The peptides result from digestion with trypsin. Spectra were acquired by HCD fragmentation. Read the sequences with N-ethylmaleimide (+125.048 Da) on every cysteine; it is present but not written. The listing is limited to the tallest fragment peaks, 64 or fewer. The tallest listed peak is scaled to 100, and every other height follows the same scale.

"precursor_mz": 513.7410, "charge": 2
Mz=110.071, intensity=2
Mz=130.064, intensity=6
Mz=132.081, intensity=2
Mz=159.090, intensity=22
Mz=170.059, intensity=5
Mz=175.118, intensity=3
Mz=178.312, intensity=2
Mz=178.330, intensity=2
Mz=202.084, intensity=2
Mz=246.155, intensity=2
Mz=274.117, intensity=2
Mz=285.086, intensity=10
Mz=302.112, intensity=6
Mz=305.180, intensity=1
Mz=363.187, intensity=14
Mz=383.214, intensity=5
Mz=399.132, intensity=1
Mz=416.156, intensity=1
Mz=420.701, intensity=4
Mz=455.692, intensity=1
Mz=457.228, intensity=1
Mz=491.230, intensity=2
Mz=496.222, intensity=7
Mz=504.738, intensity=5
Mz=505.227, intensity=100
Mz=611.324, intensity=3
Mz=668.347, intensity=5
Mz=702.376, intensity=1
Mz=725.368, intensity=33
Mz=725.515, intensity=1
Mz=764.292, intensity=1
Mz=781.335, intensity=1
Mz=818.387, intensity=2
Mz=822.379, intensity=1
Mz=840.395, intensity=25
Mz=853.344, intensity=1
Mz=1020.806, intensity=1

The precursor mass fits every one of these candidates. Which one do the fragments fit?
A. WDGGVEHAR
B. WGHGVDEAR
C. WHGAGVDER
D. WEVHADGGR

Answer: A
Matches among the b and y ions: 11 for A, 5 for B, 3 for C and 3 for D.

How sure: 99%
Peak identities: y_1 at 175.118 | y_2 at 246.155 | y_3 at 383.214 | y_5 at 611.324 | y_6 at 668.347 | y_7 at 725.368 | y_7²⁺ at 363.187 | y_8 at 840.395 | y_8²⁺ at 420.701 | b_2 at 302.112 | b_4 at 416.156 | y_8-H2O at 822.379 | a_2 at 274.117 | precursor-H2O²⁺ at 504.738 | precursor-NH3²⁺ at 505.227 | Imm-H at 110.071 | Imm-W at 159.090